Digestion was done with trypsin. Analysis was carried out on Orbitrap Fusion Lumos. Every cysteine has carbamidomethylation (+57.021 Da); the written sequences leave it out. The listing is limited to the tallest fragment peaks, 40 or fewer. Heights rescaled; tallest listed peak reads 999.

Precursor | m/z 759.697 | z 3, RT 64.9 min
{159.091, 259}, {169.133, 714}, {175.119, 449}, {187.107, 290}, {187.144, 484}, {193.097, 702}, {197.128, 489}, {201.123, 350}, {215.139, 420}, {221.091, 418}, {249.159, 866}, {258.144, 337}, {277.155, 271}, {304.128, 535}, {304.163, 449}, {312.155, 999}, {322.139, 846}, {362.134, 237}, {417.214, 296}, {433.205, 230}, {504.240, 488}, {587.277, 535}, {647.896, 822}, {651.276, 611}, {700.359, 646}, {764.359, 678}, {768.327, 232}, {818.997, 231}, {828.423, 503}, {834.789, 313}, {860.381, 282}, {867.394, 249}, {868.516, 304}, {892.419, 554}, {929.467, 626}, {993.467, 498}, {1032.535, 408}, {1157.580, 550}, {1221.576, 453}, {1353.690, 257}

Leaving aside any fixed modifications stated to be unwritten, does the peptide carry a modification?
Affirmative: oxidation on M15.

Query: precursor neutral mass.
Result 2276.069 Da; calc: (m/z − 1.00728) × 3.

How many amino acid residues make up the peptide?
Residue count: 19.

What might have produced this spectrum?
LYDTYGFPVDLTQLM(ox)AEER, confident

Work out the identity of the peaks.
312.155 is int PVD; 249.159 is a2; 322.139 is int TYG; 764.359 is y6; 700.359 is y6-CH4SO; 929.467 is y8-CH4SO; 651.276 is y5; 892.419 is y7; 1157.580 is y10-CH4SO; 304.128 is int TYG-H2O; 587.277 is y5-CH4SO; 828.423 is y7-CH4SO; 993.467 is y8; 504.240 is y4; 1221.576 is y10; 304.163 is y2; 175.119 is y1; 860.381 is b7; 277.155 is b2; 433.205 is y3

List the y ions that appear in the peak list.
y1, y2, y3, y4, y5, y6, y7, y8 and y10.

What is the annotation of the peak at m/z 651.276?
m/z 651.276, ion y5, the last 5 residues (MAEER), charge 1+.